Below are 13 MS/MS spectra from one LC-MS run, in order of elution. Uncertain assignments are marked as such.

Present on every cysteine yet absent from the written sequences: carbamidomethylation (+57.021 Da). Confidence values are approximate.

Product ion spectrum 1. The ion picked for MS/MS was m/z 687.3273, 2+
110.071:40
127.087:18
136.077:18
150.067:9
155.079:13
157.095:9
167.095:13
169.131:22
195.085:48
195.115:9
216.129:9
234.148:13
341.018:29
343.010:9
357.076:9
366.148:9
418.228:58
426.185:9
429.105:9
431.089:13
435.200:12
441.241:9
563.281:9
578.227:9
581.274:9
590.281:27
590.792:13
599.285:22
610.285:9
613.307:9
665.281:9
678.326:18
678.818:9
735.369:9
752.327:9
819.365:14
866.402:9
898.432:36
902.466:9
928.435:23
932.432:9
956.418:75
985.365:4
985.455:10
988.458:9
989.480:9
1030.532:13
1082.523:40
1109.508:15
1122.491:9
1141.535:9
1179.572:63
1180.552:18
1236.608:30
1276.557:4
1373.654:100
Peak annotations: -
Sequences that fit: no confident match

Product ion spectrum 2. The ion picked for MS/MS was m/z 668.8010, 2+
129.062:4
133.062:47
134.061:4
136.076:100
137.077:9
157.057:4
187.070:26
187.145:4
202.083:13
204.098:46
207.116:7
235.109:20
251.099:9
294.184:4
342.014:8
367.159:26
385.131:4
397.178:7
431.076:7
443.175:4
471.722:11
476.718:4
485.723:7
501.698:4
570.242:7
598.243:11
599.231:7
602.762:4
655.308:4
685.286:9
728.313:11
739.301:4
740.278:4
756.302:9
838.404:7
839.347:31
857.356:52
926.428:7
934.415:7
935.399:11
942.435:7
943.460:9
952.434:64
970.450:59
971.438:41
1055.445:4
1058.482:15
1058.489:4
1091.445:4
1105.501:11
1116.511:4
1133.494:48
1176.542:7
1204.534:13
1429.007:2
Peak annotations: -
Sequences that fit: none found

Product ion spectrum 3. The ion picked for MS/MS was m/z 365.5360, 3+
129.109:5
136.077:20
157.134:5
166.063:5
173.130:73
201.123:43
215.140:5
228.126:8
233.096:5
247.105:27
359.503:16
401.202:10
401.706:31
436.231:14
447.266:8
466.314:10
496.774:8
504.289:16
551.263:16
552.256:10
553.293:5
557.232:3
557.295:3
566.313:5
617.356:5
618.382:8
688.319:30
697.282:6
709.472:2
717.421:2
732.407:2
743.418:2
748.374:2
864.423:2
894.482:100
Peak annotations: -
Sequences that fit: unassigned

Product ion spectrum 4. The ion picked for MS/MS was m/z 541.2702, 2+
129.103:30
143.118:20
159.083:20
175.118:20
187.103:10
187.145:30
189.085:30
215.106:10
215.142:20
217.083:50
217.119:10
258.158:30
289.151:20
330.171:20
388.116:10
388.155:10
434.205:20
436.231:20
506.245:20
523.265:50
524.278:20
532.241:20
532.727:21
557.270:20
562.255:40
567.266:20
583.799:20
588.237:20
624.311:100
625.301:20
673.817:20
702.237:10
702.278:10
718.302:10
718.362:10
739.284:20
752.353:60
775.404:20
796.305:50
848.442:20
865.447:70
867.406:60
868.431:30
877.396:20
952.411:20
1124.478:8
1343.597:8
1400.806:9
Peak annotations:
- 175.118: y1
- 436.231: y3
- 523.265: y4
- 624.311: y5
- 865.447: y7
- 217.083: b2
- 330.171: b3
- 506.245: y4-NH3
- 848.442: y7-NH3
- 189.085: a2
Sequences that fit:
- SELQTSFNR, 80%

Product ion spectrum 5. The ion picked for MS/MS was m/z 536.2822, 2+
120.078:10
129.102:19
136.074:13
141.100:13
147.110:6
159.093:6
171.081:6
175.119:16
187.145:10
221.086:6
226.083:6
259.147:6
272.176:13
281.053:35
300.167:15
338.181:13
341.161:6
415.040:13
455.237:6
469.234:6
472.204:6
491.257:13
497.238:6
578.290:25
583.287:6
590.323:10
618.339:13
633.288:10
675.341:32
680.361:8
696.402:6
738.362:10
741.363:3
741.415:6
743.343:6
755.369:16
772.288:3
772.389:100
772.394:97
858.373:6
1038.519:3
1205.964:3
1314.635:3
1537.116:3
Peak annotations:
- 175.119: y1
- 491.257: y4
- 578.290: y5
- 675.341: y6
- 772.394: y7
- 300.167: b2
- 755.369: y7-NH3
- 272.176: a2
- 497.238: int(PPSQS)
- 159.093: immonium W
Sequences that fit:
- LWPPSQSTR, 90%
Calculated monoisotopic mass: 1070.5509 Da
Precursor mass error: -1.0 ppm
Bonds covered: 5 of 8
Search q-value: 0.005
Protein match: RAN GTPase-activating protein 1 (LOC101505206, A0A1S2XVP4)

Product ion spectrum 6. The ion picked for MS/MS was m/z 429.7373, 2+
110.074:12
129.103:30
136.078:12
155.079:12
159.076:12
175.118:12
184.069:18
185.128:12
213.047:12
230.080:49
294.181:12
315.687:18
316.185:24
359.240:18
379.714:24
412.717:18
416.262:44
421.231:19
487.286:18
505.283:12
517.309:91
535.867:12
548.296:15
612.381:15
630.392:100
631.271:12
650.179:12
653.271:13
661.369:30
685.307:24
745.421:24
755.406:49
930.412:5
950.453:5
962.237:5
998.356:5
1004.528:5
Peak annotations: -
Sequences that fit: unassigned

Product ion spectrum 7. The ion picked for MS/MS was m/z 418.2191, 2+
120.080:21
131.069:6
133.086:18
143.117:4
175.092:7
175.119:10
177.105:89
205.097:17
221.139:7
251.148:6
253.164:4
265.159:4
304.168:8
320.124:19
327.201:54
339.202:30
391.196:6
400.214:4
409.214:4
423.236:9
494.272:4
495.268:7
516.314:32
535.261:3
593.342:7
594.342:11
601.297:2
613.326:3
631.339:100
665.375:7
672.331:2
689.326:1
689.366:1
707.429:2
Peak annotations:
- 175.119: y1
- 516.314: y4
- 631.339: y5
- 205.097: b2
- 320.124: b3
- 400.214: y3-NH3
- 613.326: y5-H2O
- 177.105: a2
- 409.214: parent-H2O^2+
- 120.080: immonium F
Sequences that fit:
- GFDVIER, 55%

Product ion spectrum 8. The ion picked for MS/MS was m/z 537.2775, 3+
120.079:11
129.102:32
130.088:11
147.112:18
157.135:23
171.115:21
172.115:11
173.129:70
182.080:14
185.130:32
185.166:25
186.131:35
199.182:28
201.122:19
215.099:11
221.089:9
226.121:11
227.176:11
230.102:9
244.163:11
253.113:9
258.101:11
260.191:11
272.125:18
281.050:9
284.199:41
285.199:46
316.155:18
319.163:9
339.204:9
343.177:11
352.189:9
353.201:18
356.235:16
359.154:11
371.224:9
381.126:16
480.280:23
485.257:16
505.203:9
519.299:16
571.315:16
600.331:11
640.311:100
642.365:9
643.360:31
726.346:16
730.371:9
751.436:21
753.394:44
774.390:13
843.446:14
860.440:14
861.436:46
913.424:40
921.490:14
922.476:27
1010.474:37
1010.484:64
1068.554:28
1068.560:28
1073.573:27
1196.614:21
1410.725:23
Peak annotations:
- 147.112: y1
- 480.280: y4
- 640.311: y5
- 753.394: y6
- 913.424: y7
- 1010.484: y8
- 371.224: b3
- 600.331: b5
- 129.102: y1-H2O
- 130.088: y1-NH3
- 359.154: int(EQT)
Sequences that fit:
- LKEQTPCLCGYLK, 90%
Calculated monoisotopic mass: 1608.8004 Da
Precursor mass error: +6.4 ppm
Bonds covered: 7 of 12
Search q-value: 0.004
Protein match: Non-specific lipid-transfer protein 2 (LOC113785779, A0A3Q7XWW7)

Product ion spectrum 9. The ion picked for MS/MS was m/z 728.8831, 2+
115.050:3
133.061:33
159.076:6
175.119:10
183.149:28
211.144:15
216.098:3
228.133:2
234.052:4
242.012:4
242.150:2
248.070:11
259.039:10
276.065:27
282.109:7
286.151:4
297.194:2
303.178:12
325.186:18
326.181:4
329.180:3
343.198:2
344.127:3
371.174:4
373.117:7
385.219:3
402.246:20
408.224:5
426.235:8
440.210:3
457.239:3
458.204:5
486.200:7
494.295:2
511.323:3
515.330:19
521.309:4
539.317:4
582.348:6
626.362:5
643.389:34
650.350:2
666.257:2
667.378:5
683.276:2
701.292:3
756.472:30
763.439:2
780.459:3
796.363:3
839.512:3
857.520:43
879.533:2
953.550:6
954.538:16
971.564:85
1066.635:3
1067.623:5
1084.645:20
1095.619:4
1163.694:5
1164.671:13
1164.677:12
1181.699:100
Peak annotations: -
Sequences that fit: unidentified

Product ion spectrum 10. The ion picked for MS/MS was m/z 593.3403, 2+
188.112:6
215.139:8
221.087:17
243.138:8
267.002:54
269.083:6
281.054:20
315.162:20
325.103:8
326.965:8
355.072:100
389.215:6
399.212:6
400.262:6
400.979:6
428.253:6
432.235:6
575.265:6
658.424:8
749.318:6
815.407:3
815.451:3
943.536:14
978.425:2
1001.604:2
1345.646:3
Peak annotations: -
Sequences that fit: unassigned

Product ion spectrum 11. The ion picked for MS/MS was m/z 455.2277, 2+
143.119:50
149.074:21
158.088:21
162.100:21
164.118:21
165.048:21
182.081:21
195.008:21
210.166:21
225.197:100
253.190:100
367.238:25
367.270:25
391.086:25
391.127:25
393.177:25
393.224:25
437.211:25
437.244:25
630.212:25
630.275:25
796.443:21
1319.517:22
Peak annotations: -
Sequences that fit: no reliable match

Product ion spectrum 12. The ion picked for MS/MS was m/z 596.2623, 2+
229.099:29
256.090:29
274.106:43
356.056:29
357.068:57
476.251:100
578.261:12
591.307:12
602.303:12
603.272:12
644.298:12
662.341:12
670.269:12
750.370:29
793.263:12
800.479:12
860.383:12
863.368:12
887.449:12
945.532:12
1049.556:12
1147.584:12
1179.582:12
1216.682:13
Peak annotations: -
Sequences that fit: no peptide assigned

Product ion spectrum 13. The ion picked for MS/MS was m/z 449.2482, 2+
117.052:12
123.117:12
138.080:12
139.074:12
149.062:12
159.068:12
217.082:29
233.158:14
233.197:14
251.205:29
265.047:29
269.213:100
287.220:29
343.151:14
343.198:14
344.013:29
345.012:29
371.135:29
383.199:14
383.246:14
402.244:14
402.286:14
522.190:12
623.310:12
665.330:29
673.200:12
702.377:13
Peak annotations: -
Sequences that fit: no reliable match

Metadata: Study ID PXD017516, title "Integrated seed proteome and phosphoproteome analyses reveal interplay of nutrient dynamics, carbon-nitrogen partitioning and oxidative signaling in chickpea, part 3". Sampled organism(s): Cicer arietinum. Phosphoproteome study of chickpea seeds across three sequential developmental phases (nutrient synthesis, accumulation and utilization), spanning the photoheterotrophic developing seed to mature and germinating seeds. TiO2-enriched phosphopeptides from each phase were analysed in triplicate. Proteolytic enzyme: trypsin. The spectra were recorded on TripleTOF 6600.